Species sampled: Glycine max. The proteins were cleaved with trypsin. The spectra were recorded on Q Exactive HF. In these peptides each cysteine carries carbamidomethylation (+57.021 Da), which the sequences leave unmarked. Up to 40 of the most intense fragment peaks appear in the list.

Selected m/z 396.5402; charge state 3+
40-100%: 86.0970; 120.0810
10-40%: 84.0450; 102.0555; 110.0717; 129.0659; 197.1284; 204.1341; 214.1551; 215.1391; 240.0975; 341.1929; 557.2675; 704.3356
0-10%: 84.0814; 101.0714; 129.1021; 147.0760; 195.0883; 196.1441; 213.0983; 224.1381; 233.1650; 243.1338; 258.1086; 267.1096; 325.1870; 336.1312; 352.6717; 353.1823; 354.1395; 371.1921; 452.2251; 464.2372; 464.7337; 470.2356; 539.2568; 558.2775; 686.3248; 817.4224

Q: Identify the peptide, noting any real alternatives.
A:
1) LEQIFSEHGK (confidence 99%)

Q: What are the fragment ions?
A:
84.0450  Imm-E-H2O
84.0814  Imm-K-NH3
86.0970  Imm-L/I
101.0714  Imm-Q
102.0555  Imm-E
110.0717  Imm-H
120.0810  Imm-F
129.1021  y1-H2O
195.0883  int. HG
204.1341  y2
215.1391  a2
240.0975  int. EQ-H2O
243.1338  b2
258.1086  int. EQ
267.1096  int. EH
336.1312  int. SEH-H2O
341.1929  y3
352.6717  y6 2+
353.1823  b3-H2O
354.1395  int. SEH
371.1921  b3
452.2251  y4-H2O
464.2372  y8-H2O 2+
464.7337  y8-NH3 2+
470.2356  y4
539.2568  y5-H2O
557.2675  y5
686.3248  y6-H2O
704.3356  y6
817.4224  y7

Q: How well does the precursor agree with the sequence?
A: The calculated m/z comes out at 396.5400, for an error of +0.4 ppm.

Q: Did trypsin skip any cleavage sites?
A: No missed sites.

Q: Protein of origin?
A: Chloroplast RNA binding protein (GLYMA_17G125700, C6F119), residues 233 to 242 (not unique: other genes encoding it, 3).